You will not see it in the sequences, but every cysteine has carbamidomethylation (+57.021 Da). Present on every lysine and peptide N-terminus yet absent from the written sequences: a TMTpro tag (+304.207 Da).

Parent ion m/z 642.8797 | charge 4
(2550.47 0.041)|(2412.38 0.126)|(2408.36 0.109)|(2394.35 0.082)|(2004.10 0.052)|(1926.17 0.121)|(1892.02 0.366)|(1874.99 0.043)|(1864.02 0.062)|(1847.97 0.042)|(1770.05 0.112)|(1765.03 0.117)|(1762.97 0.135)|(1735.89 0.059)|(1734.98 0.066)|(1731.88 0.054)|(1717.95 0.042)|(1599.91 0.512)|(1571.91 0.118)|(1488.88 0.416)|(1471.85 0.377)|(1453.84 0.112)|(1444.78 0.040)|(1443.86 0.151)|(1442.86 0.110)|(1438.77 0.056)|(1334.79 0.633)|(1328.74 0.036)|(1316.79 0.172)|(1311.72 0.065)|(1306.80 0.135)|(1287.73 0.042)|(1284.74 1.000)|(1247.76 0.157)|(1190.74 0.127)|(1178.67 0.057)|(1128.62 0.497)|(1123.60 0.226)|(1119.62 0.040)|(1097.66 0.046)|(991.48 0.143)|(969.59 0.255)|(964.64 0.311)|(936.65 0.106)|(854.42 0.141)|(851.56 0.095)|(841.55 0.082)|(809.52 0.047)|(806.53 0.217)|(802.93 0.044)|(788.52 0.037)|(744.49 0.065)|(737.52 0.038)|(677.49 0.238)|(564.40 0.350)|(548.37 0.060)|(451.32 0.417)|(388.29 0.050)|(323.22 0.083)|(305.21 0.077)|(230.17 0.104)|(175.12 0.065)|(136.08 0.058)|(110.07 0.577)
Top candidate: KNIPEGSHQYELLK
Estimated confidence: confident
Mods: only the fixed ones | Chemical formula: C98[13C]21H193N23[15N]6O32 | Error: +0.2 ppm | Explained intensity: 58% | Cleavages seen: 12 of 13 | Neutral mass: 2567.490 Da
Matched peaks: 110.07 (H immonium), 136.08 (Y immonium), 305.21 (tag ion), 451.32 (y1), 564.40 (y2), 677.49 (y3), 737.52 (b1), 788.52 (y4-18), 802.93 (y11^2), 806.53 (y4), 851.56 (b2), 936.65 (a3), 964.64 (b3), 969.59 (y5), 1097.66 (y6), 1190.74 (b5), 1247.76 (b6), 1306.80 (a7), 1316.79 (b7-18), 1334.79 (b7), 1443.86 (a8), 1453.84 (b8-18), 1471.85 (b8), 1571.91 (a9), 1599.91 (b9), 1717.95 (y12), 1734.98 (a10), 1762.97 (b10), 1864.02 (a11), 1874.99 (b11-17), 1892.02 (b11)

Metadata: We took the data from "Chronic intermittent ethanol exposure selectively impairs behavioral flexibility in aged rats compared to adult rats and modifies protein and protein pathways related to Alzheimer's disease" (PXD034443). The sample derives from Rattus norvegicus. Recorded for this sample: material: hippocampus; time: young adult (8 weeks old at start); tmt mix: ethanol gavage and water gavage rats; fraction: 8. Digestion of the proteins employed trypsin. Tandem mass spectra were obtained on Q Exactive HF.